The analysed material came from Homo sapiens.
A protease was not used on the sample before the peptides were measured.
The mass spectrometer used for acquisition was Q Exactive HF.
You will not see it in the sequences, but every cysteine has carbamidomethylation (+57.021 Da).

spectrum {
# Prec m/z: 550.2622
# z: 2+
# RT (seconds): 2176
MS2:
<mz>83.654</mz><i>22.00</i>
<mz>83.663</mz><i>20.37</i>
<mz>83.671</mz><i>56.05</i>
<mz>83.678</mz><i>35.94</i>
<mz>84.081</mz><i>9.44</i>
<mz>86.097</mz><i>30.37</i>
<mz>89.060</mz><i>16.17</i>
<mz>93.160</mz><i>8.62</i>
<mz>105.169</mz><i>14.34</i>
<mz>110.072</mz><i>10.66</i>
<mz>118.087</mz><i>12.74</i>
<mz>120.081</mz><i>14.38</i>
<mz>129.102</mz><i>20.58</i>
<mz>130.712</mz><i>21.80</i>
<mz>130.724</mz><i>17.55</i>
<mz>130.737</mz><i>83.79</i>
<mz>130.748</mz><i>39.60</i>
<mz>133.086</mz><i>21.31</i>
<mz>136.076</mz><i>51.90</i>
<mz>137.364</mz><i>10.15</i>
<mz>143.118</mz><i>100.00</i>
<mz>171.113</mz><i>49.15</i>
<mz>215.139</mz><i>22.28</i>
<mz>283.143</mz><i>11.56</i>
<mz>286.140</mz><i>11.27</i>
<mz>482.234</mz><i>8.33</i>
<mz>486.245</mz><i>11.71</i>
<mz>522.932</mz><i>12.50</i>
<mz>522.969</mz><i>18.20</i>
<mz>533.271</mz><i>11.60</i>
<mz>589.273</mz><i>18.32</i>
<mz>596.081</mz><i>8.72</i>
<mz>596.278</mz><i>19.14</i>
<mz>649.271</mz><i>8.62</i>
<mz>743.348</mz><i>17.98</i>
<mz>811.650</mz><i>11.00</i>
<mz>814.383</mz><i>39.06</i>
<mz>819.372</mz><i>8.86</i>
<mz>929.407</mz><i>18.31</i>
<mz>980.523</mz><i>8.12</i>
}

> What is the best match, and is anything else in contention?
AVDPQHNGYV
Confidence: 0.99
Not ruled out: n/a

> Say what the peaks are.
143.118 [a2], 136.076 [imm(Y)], 171.113 [b2], 814.383 [y7], 589.273 [y5], 929.407 [y8], 118.087 [y1], 286.140 [b3], 110.072 [imm(H)], 819.372 [b8]

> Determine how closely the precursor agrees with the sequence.
m/z (calc) = 550.2620; error = +0.4 ppm.

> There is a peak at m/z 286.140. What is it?
Ion: b3. m/z: 286.140. Corresponds to the first 3 residues (AVD), charge 1+.

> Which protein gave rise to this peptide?
Serine/threonine-protein kinase SIK2 (SIK2, Q9H0K1), residues 914 to 923.